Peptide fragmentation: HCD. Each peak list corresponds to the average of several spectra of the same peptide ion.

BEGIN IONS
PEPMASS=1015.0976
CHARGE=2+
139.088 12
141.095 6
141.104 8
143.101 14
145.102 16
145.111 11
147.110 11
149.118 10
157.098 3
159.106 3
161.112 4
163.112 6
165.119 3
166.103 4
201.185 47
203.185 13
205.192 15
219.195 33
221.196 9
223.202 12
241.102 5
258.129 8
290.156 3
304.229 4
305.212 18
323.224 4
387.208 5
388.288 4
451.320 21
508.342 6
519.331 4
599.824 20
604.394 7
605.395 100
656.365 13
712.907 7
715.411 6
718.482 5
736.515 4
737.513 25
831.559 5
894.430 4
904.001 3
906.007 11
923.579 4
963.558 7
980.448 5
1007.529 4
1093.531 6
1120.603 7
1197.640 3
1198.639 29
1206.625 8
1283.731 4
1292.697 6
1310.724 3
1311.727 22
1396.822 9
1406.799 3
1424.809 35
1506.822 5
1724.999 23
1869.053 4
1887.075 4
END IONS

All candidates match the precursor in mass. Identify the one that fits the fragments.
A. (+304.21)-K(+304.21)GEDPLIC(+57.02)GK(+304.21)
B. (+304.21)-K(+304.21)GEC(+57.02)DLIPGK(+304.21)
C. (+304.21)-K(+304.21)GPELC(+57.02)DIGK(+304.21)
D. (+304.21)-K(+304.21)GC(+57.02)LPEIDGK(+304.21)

B
Match counts for b and y ions: 5 for A, 14 for B, 4 for C and 5 for D.

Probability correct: 0.99
Peak annotations: 451.320 y1 | 508.342 y2 | 605.395 y3 | 718.482 y4 | 831.559 y5 | 1292.697 y9 | 737.513 b1 | 923.579 b3 | 1198.639 b5 | 599.824 b5^2 | 1311.727 b6 | 656.365 b6^2 | 1424.809 b7 | 712.907 b7^2 | 1406.799 b7-H2O | 1283.731 a6 | 1396.822 a7 | 305.212 cleaved tag